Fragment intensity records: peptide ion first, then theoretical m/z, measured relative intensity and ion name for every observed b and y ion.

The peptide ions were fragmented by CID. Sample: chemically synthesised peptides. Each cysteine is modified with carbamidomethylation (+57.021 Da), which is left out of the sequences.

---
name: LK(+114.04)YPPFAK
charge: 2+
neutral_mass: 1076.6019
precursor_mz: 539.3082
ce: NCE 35
moz: [218.150, 356.229, 357.203, 365.218, 430.737, 462.271, 482.766, 519.293, 559.324, 616.345, 722.387, 860.466, 931.504]
rel: [2, 24, 3, 1, 3, 5, 22, 29, 40, 1, 100, 4, 7]
annotation: ["y2", "b2", "b5 2+", "y3", "b6 2+", "y4", "y7 2+", "b3", "y5", "b4", "y6", "b6", "b7"]

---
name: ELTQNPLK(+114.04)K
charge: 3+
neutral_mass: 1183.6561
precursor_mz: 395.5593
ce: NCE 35
moz: [147.113, 195.129, 243.134, 251.671, 300.197, 344.182, 357.219, 389.251, 421.248, 471.772, 472.240, 502.335, 519.783, 586.283, 599.388]
rel: [7, 7, 5, 1, 70, 3, 100, 18, 49, 69, 31, 2, 3, 2, 3]
annotation: ["y1", "y2 2+", "b2", "y3 2+", "y4 2+", "b3", "y5 2+", "y2", "y6 2+", "y7 2+", "b4", "y3", "b8 2+", "b5", "y4"]

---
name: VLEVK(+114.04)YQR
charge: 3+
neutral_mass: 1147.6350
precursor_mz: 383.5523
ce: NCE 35
moz: [175.119, 213.160, 233.624, 303.178, 342.202, 354.693, 404.227, 423.740, 441.271, 466.241, 468.749, 487.769, 525.291, 683.409, 708.379, 807.447]
rel: [7, 47, 3, 14, 30, 48, 39, 3, 11, 47, 100, 2, 56, 1, 5, 1]
annotation: ["y1", "b2", "y3 2+", "y2", "b3", "y4 2+", "y5 2+", "b6 2+", "b4", "y3", "y6 2+", "b7 2+", "y7 2+", "b5", "y4", "y5"]